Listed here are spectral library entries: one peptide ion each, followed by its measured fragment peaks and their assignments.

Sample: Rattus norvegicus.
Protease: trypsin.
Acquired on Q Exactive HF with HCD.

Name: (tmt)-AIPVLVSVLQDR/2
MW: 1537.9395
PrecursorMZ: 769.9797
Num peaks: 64
120.081 480
136.076 262
175.119 196 y1
197.129 38
216.892 133
230.171 306 tag ion
235.110 31
254.150 71
273.212 50 a1
301.208 341 b1
309.195 119
318.183 40
343.256 30
357.721 328
367.235 31
376.276 280
379.698 62
386.297 145 a2
414.292 516 b2
433.300 45
446.303 36
448.734 26
461.230 270
463.313 31
491.304 66
496.748 349
520.329 108
523.347 69
570.284 69
610.418 36 b4
617.383 331
622.342 73
659.324 88
691.363 30
696.422 39
713.435 43
714.436 999
717.397 32 y6
723.500 44 b5
730.401 31
735.434 38
737.436 34
758.390 330
761.458 34 parent-NH3(2+)
783.376 29
785.477 68
816.461 36 y7
886.528 61
921.457 170
929.538 50 y8
967.502 32
992.489 410
1056.629 29
1125.665 472 y10
1139.557 224
1141.591 32
1238.751 54 y11
1252.636 57
1309.680 67
1310.703 32
1364.829 35 b11
1381.829 64
1382.835 77
1383.817 62
Certainty: 99%

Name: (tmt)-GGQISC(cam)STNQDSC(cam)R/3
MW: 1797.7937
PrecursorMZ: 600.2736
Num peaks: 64
110.072 492
112.087 66 Imm-R-NH3
113.071 84
133.044 220 Imm-C(cam)
136.076 238
158.093 100 y1-NH3
175.119 686 y1
217.001 314
217.028 227
230.170 232 tag ion
246.156 92
280.219 79
304.282 67
304.314 73
336.697 122
380.253 91
392.191 64
422.182 201 y3
422.775 82
430.241 88
436.776 68
437.272 77
456.222 102
463.920 155
472.273 525 b3
487.798 90
501.293 131
537.208 150 y4
541.957 67
544.811 143
545.314 189
546.287 60
557.356 59
568.315 79
579.304 57
579.979 129
585.360 270 b4
592.317 57
593.983 143
594.313 471
612.846 94
626.337 180
626.843 351
654.380 106 b5-H2O
665.272 82 y5
672.388 149 b5
680.877 75
681.376 140
694.873 91
695.376 410
762.905 60
776.904 131
779.314 134 y6
784.891 88
796.372 135
811.908 131
812.418 219
820.419 356
820.918 999
832.432 71 b6
880.363 104 y7
967.403 100 y8
1127.415 68 y9
1211.542 85
Certainty: 99%

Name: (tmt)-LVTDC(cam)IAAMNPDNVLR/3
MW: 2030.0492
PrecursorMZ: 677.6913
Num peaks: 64
104.053 183 Imm-M
120.082 94
133.043 161 Imm-C(cam)
133.061 75
175.119 163 y1
203.086 76 int AM
230.171 152 tag ion
246.093 74 int MN
248.182 71
273.072 44
276.066 54 int DC(cam)
288.206 68 y2
304.277 48
304.316 45
315.263 65 a1
320.699 70
327.132 55 int NPD
338.217 86
343.254 255 b1
357.202 140 y6(2+)
364.216 80
376.279 47
397.200 53
409.720 77
420.756 126
442.325 236 b2
466.263 115
490.322 204
501.314 323 y4
501.782 94
543.373 136 b3
562.359 53
563.381 43
564.297 219
591.373 270
599.323 41 y5-NH3
616.353 101
618.345 62
649.389 139
658.399 409 b4
660.394 224
675.425 45
696.369 42 y6-NH3
713.396 823 y6
727.420 504
790.441 105
810.416 51 y7-NH3
817.427 58
818.429 999 b5
827.439 402 y7
829.460 45
838.415 107
892.461 41
903.522 73 a6
931.515 188 b6
958.475 283 y8
960.472 46
969.447 57
1002.549 198 b7
1003.568 89
1012.495 50 y9-NH3
1029.519 311 y9
1073.595 173 b8
1100.555 260 y10
Certainty: 99%